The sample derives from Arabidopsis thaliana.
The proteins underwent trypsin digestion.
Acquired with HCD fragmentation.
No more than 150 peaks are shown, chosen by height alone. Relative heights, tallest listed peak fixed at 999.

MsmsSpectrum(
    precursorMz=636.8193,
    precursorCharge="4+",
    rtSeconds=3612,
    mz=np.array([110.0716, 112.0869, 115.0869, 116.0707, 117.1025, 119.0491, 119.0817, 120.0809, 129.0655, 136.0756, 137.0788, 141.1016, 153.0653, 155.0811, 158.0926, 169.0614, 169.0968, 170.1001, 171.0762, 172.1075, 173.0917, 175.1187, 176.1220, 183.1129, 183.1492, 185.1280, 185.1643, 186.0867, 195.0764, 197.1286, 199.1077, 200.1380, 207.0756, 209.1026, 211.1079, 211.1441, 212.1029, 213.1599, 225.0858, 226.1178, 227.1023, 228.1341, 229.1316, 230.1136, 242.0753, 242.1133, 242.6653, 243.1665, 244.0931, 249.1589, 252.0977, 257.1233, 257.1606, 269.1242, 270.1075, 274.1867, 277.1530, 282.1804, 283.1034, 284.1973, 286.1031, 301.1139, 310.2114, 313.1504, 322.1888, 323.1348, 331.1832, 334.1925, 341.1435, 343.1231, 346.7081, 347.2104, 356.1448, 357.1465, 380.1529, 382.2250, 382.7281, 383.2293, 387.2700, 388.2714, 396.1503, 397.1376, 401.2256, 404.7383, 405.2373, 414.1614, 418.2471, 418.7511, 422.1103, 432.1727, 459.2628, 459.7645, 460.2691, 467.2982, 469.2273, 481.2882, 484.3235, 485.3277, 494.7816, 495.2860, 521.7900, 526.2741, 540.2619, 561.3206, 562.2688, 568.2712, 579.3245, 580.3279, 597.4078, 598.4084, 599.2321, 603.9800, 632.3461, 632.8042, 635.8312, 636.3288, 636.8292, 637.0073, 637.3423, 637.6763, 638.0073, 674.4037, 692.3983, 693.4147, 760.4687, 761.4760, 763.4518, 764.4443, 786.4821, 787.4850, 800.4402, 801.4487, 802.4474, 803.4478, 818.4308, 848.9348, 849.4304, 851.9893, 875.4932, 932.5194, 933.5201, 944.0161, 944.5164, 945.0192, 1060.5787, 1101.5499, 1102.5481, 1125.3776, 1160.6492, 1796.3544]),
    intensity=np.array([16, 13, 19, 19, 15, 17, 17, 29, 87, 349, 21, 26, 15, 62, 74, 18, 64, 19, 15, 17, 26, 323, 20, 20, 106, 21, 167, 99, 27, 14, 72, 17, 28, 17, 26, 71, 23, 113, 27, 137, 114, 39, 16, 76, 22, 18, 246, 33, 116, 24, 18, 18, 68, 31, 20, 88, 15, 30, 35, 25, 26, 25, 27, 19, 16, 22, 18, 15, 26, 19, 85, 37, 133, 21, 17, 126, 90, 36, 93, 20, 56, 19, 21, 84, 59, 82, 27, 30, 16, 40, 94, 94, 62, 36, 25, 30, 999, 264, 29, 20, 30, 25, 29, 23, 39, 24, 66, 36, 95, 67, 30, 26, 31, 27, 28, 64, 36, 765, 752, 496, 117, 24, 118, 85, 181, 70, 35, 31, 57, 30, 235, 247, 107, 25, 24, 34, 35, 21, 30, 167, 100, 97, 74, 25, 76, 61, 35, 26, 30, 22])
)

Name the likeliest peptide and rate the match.
AGDSTPEELANATQVQGDYLPIVR - 0.99

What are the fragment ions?
484.3235 [y4]; 136.0756 [imm. Y]; 175.1187 [y1]; 485.3277 [y4 isotope]; 242.6653 [y4(2+)]; 760.4687 [y6]; 185.1643 [int IV-CO]; 932.5194 [y8]; 356.1448 [int PEE]; 244.0931 [b3]; 227.1023 [int PE]; 213.1599 [int IV]; 183.1492 [int LP-CO]; 933.5201 [y8 isotope]; 186.0867 [int AN]; 597.4078 [y5]; 387.2700 [y3]; 274.1867 [y2]; 129.0655 [b2]; 414.1614 [b5-H2O]; 230.1136 [int TQ]; 1060.5787 [y9]; 158.0926 [y1-NH3]; 199.1077 [int TP]; 211.1441 [int LP]; 761.4760 [y6 isotope]; 257.1606 [y2-NH3]; 598.4084 [y5 isotope]; 155.0811 [int AT-H2O]; 432.1727 [b5]; 228.1341 [int QV]; 467.2982 [y4-NH3]; 243.1665 [y4(2+) isotope]; 875.4932 [y7]; 521.7900 [y9-H2O(2+)]; 540.2619 [int PEELA]; 310.2114 [int PIV]; 173.0917 [int AT]; 469.2273 [int PEEL]; 301.1139 [int QGD]; 249.1589 [int YL-CO]; 212.1029 [int TQ-H2O]; 357.1465 [int PEE isotope]; 185.1280 [int LA]; 137.0788 [imm. Y isotope]; 388.2714 [y3 isotope]; 176.1220 [y1 isotope]; 257.1233 [int ANA]; 200.1380 [int QV-CO]; 277.1530 [int YL]; 112.0869 [imm. R-NH3]

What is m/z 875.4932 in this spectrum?
m/z 875.4932 = y7; the last 7 residues (DYLPIVR), charge 1+.

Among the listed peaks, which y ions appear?
y1, y2, y3, y4, y5, y6, y7, y8 and y9.

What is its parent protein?
Large ribosomal subunit protein eL13z (RPL13B, P41127), residues 134 to 157 (other genes whose proteins hold it: 2).